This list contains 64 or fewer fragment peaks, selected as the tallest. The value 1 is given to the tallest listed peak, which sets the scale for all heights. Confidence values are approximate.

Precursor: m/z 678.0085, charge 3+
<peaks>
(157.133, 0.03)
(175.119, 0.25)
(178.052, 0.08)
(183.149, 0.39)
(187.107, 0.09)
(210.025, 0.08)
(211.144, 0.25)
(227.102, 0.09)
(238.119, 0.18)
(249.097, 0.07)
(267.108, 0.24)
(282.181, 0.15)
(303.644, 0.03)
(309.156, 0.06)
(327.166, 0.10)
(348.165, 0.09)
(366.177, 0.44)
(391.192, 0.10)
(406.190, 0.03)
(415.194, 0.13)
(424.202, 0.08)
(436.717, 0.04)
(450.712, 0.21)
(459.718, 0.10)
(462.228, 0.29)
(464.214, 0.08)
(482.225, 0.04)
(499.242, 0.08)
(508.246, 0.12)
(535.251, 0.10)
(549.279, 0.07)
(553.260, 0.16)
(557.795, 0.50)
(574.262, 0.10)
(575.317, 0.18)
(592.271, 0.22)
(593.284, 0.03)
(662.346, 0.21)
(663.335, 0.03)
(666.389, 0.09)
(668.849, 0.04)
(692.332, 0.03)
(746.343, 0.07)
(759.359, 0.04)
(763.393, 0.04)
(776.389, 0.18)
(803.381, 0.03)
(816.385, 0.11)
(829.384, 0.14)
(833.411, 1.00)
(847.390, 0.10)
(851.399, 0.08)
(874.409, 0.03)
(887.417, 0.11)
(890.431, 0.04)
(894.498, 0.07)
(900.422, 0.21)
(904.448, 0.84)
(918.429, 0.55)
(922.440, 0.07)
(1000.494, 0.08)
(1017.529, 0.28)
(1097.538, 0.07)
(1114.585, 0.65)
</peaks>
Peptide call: EHVPEPGTAPLAGNSIATDR
Conf.: 99%
Alternatives: none close
Calculated mass: 2031.0021 Da | Precursor mass error: +0.8 ppm | Share of listed intensity explained: 87% | Species: Amycolatopsis mediterranei | Measured neutral mass: 2031.004 Da | Order taken from the database: E1-H2, P4-E5, P6-G7, T18-D19
Matched peaks: 175.119: y1, 183.149: PL-CO internal, 211.144: PL internal, 227.102: PE internal, 249.097: b2-H2O, 267.108: b2, 282.181: APL internal, 327.166: PGTA internal, 348.165: b3-H2O, 366.177: b3, 391.192: y3, 415.194: b8-H2O++, 424.202: b8++, 450.712: b9-H2O++, 459.718: b9++, 462.228: y4, 482.225: PEPGT internal, 499.242: b10-H2O++, 508.246: b10++, 549.279: y11-NH3++, 553.260: PEPGTA internal, 557.795: y11++, 574.262: b5-H2O, 575.317: y5, 592.271: b5, 662.346: y6, 746.343: b7, 759.359: y7-NH3, 776.389: y7, 816.385: y8-NH3, 829.384: b8-H2O, 833.411: y8, 847.390: b8, 887.417: y9-NH3, 890.431: a9, 900.422: b9-H2O, 904.448: y9, 918.429: b9, 1000.494: y10-NH3, 1017.529: y10, 1114.585: y11

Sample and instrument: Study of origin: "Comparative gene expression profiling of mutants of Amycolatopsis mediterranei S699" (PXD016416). Source organism: Amycolatopsis mediterranei S699. Experimental condition: material: cells. The protease used was trypsin. The experiment used Q Exactive as its mass spectrometer.